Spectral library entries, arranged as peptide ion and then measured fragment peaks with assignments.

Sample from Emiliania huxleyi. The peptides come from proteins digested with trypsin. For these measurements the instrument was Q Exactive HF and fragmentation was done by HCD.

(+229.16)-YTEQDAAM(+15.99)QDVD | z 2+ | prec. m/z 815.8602
101.07 [7] <imm(Q)>
138.06 [27]
155.08 [8]
165.07 [8]
166.05 [5]
173.15 [15]
175.12 [7]
176.16 [10]
181.06 [10]
186.15 [10]
187.11 [25]
188.16 [9]
195.08 [9]
198.09 [5]
202.05 [6]
212.10 [9]
215.10 [5] <y2-18>
219.08 [12]
226.08 [19]
227.07 [18]
229.17 [6]
230.17 [100] <tag ion>
244.09 [23]
247.20 [5]
259.07 [14]
273.21 [14]
276.10 [20]
280.13 [9]
282.07 [5]
292.09 [9]
310.10 [8]
325.15 [5]
326.13 [5]
327.13 [11]
343.16 [5] <int. QDV>
356.09 [12]
365.24 [11] <a1>
374.10 [7]
381.14 [6]
381.23 [12]
391.13 [18] <int. M(+15.99)QD>
393.23 [22] <b1>
407.21 [7]
409.23 [18]
433.71 [13]
450.25 [5]
469.23 [7]
476.27 [7] <b2-18>
494.28 [17] <b2>
508.26 [5]
509.26 [5]
510.28 [8]
537.26 [8]
538.27 [30]
622.35 [5]
623.32 [29] <b3>
623.36 [14]
651.36 [7]
723.39 [5] <a4>
751.39 [17] <b4>
752.40 [26]
866.41 [55] <b5>
937.45 [30] <b6>
1008.48 [18] <b7>
Posterior probability: 99%